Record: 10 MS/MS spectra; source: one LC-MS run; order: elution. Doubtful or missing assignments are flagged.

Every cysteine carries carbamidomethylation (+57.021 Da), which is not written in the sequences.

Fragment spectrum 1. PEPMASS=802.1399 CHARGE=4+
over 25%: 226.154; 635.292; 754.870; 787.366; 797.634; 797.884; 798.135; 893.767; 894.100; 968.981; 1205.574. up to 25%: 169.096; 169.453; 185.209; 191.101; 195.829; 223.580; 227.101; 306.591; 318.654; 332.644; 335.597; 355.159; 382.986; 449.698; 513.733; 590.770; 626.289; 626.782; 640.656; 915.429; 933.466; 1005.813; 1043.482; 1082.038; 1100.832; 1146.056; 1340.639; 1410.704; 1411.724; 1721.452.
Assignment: GDEPKPATPIASERVDTTAPEQQSTDRHTA
Match probability: 90%
Calculated monoisotopic mass: 3204.5283 Da | Stretches of unproven order: G1-K5, P6-T8, P9-T18, P20-E21, S24-H28, T29-A30
What each peak is:
int PA	169.096
y2	191.101
int PK	226.154
int EP	227.101
int PEQ	355.159
y8-NH3 2+	449.698
y9-NH3 2+	513.733
y11-H2O 2+	626.289
y11-NH3 2+	626.782
y11 2+	635.292
y7	787.366
precursor-H2O 4+	797.634
precursor-NH3 4+	797.884
precursor-NH3 4+ isotope	798.135
y25 3+	893.767
y25 3+ isotope	894.100
y8	915.429
b18 2+	933.466
b19 2+	968.981
b28 3+	1005.813
y9	1043.482
b21 2+	1082.038
b22 2+	1146.056
y22 2+	1205.574

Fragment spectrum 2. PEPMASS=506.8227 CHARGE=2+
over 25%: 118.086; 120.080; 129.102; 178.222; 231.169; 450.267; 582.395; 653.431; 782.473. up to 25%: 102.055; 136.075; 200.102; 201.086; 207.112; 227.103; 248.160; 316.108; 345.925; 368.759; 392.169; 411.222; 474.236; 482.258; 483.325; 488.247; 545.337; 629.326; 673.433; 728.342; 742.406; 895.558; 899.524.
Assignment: KAGILVAEIV
Match probability: 99%
Calculated monoisotopic mass: 1011.6328 Da | Stretches of unproven order: K1-L5
What each peak is:
immonium E	102.055
y1	118.086
y2	231.169
b5	483.325
b6	582.395
b7	653.431
b8	782.473
b9	895.558
Another precursor seems to contribute: RKGQESFNFGELFAYTK/4 at m/z 506.26, with y2 248.160, y3 411.222, y4 482.258, y5 629.326, y6 742.406

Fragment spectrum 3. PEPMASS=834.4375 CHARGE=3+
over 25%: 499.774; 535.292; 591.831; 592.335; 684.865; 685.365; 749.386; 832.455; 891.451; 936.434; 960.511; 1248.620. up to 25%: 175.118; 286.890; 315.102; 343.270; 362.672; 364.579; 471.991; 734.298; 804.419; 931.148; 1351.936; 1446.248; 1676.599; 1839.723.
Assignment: HRLVLTYDALADEISSETVVNR
Match probability: 90%
Calculated monoisotopic mass: 2500.2922 Da | Stretches of unproven order: H1-D8, A11-D12, S16-N21
What each peak is:
y1	175.118
b8 2+	499.774
b9 2+	535.292
b10 2+	591.831
b10 2+ isotope	592.335
b12 2+	684.865
b12 2+ isotope	685.365
b13 2+	749.386
y7	804.419
y8	891.451

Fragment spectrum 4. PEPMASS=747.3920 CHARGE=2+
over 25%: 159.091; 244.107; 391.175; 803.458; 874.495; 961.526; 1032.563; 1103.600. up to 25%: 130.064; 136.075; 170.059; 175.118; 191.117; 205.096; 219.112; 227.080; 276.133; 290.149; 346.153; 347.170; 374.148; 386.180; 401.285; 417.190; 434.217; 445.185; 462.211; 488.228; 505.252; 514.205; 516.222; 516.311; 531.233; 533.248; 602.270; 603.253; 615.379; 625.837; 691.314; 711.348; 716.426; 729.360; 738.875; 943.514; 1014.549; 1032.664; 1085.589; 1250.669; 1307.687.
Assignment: WGFAASASTVDLIR
Match probability: 99%
Calculated monoisotopic mass: 1492.7674 Da | Stretches of unproven order: none
What each peak is:
immonium W	159.091
y1	175.118
int FA-CO	191.117
int GF	205.096
int FA	219.112
b2	244.107
int GFA	276.133
int FAA	290.149
int GFAA	347.170
b3	391.175
y3	401.285
a4	434.217
b4	462.211
a5	505.252
y4	516.311
b5	533.248
b6-H2O	602.270
y5	615.379
y12 2+	625.837
b7	691.314
y6	716.426
precursor-NH3 2+	738.875
y7	803.458
y8	874.495
y9-H2O	943.514
y9	961.526
y10-H2O	1014.549
y10	1032.563
y11-H2O	1085.589
y11	1103.600
y12	1250.669
y13	1307.687

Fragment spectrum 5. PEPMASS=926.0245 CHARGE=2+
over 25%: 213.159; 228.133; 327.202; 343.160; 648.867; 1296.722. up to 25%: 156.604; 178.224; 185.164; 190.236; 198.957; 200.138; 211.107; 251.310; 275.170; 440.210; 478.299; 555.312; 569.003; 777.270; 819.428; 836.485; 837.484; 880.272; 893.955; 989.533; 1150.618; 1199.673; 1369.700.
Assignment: VLNLDPPLGISGTLWQK
Match probability: 90%
Calculated monoisotopic mass: 1850.0302 Da | Stretches of unproven order: V1-L2, L4-D5, P7-L8, G9-I10, S11-W15, Q16-K17
What each peak is:
a2	185.164
int LN-CO	200.138
b2	213.159
int LN	228.133
y2	275.170
b3	327.202
int NLD	343.160
int NLDP	440.210
int PPLGI	478.299
b5	555.312
y12 2+	648.867
y7	819.428
y9	989.533
y11	1199.673
y12	1296.722

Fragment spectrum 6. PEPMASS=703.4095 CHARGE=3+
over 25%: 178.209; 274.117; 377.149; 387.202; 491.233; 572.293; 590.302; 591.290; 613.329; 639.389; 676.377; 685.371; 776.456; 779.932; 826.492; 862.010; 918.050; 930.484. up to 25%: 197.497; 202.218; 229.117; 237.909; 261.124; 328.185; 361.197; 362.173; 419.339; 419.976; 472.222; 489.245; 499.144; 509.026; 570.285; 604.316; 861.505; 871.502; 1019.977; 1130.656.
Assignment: SWLAVGAGAFLAHAAAVVIKR
Match probability: 60%
Close rivals: another sequence or form [40%]
What each peak is:
b2	274.117
b3	387.202
b7	685.371
y16 2+	776.456
y18 2+	861.505
y18 2+ isotope	862.010
y19 2+	918.050

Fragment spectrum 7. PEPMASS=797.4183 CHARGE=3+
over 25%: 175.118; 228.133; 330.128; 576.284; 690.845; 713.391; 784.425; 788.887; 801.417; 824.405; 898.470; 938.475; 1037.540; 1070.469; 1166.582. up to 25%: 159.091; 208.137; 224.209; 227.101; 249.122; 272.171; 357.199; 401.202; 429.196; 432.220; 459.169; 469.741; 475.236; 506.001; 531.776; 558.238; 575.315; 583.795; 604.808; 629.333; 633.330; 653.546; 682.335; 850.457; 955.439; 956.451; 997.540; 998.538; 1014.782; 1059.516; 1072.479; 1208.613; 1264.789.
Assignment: GLFSAVVDEQVTFVNAPALAADR
Match probability: 90%
Calculated monoisotopic mass: 2389.2278 Da | Stretches of unproven order: G1-V6, V7-D8, E9-F13, P17-L19, A20-D22
What each peak is:
y1	175.118
y7 2+	357.199
y4	432.220
b6	575.315
y7	713.391
y8	784.425
y15 2+	801.417
y9	898.470
y10	997.540
y10 isotope	998.538
Another precursor seems to contribute: VPGVDAPTLTEAGIDMTFTNWR/3 at m/z 797.73, with y3 475.236, y4 576.284, y6 824.405, y7 955.439, y8 1070.469, b13 1208.613

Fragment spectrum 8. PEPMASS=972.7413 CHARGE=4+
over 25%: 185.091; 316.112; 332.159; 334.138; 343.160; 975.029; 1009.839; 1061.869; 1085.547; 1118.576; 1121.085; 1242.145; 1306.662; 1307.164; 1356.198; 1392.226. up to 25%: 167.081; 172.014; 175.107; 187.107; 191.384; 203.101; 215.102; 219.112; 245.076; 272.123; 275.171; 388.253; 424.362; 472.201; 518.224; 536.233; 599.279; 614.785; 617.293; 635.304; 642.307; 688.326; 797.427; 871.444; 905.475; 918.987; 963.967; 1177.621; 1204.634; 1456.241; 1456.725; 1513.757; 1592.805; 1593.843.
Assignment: TTFADVAGVDEAVEELYEIKDFLQNPSRYQALGAK
Match probability: 90%
Calculated monoisotopic mass: 3886.9265 Da | Stretches of unproven order: F3-D5, A7-V9, E11-A12, Y17-E18, I19-Q24, N25-A31, G33-K35
What each peak is:
a2	175.107
b2-H2O	185.091
b2	203.101
int GVD	272.123
y3	275.171
int DEA	316.112
b3-H2O	332.159
int FAD	334.138
int DVAG	343.160
y4	388.253
b5-H2O	518.224
b5	536.233
b6-H2O	617.293
b6	635.304
b7-H2O	688.326
y22 3+	871.444
y17 2+	975.029
y19 2+	1121.085
y20 2+	1177.621
y11	1204.634
y21 2+	1242.145
y22 2+	1306.662
y22 2+ isotope	1307.164
y23 2+	1356.198
y25 2+	1456.241
y26 2+	1513.757

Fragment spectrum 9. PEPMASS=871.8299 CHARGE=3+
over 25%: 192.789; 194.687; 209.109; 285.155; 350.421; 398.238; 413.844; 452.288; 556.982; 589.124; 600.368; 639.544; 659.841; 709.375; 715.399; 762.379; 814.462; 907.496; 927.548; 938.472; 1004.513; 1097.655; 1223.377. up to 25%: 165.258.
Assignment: NLGLAGPVNAPWQVVGLLVDGPVLSK
Match probability: 90%
Calculated monoisotopic mass: 2612.4690 Da | Stretches of unproven order: N1-G3, A5-A10, P11-V15, G16-L17, G21-K26
What each peak is:
b3	285.155
b4	398.238
y6	600.368
y7	715.399
y8	814.462
b10	907.496
y9	927.548
y11	1097.655

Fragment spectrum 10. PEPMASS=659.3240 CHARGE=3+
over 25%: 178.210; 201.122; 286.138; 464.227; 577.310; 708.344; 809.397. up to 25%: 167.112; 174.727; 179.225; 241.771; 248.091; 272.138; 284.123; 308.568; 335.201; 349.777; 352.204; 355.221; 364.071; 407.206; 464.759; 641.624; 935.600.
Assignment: DLGLDWPADALTMIGMTR
Match probability: 90%
Calculated monoisotopic mass: 1974.9543 Da | Stretches of unproven order: D1-G3, L4-L11, M16-R18
What each peak is:
a2	201.122
int PAD	284.123
b3	286.138
y3	407.206
y4	464.227
y5	577.310
y6	708.344
y7	809.397

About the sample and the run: Derived from Mycolicibacterium smegmatis. FLAG pull-downs were used to find interaction partners of the essential transcription factor CarD and of ApeB in Mycobacterium smegmatis. Eluates from CarD-FLAG, ApeB-FLAG and untagged wild-type strains were analysed at exponential and stationary growth phase, one run each. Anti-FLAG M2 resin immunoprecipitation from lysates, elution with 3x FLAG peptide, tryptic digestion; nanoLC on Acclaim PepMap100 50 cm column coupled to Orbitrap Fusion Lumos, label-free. Sample conditions: material: cells; genotype: ApeB-FLAG; treatment: anhydrotetracycline induction; dose: 10 ng/mL anhydrotetracycline; time: stationary phase (24 h); medium: Middlebrook 7H9 with 0.2% glycerol and 0.05% Tween 80; extract: anti-FLAG immunoprecipitation eluate. Digestion enzyme: trypsin. Fragmentation by HCD; spectra measured on Orbitrap Fusion Lumos.